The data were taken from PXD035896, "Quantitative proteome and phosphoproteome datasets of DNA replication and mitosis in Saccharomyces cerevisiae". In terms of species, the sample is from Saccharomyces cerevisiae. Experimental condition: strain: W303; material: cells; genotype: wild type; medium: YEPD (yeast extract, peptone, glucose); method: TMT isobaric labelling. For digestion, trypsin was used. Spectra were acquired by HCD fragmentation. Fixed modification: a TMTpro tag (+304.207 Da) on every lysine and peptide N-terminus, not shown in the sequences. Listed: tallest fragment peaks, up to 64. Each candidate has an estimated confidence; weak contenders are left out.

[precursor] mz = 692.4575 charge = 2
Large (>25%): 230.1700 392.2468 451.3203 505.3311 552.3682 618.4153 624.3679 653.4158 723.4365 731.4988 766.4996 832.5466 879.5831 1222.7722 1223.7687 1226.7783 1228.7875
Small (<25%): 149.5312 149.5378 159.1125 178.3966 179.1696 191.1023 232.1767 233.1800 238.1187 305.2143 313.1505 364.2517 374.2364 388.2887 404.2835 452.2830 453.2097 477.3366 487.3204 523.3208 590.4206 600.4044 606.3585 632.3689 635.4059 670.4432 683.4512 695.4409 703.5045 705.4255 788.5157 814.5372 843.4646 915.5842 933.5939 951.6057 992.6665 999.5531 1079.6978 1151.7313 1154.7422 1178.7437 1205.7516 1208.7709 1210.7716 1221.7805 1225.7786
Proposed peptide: SILITTK
ID confidence: likely, 65%
Other candidates: SIIITTK (long shot, 30%)
Measured neutral mass: 1382.900 Da
Peak identities (first sequence): 305.21 (tag ion) | 364.25 (a(1)) | 392.25 (b(1)) | 451.32 (y(1)) | 477.34 (a(2)) | 487.32 (b(2)-H2O) | 505.33 (b(2)) | 552.37 (y(2)) | 590.42 (a(3)) | 600.40 (b(3)-H2O) | 618.42 (b(3)) | 635.41 (y(3)-H2O) | 653.42 (y(3)) | 683.45 (prec-H2O++) | 703.50 (a(4)) | 731.50 (b(4)) | 766.50 (y(4)) | 814.54 (b(5)-H2O) | 832.55 (b(5)) | 879.58 (y(5)) | 915.58 (b(6)-H2O) | 933.59 (b(6)) | 992.67 (y(6))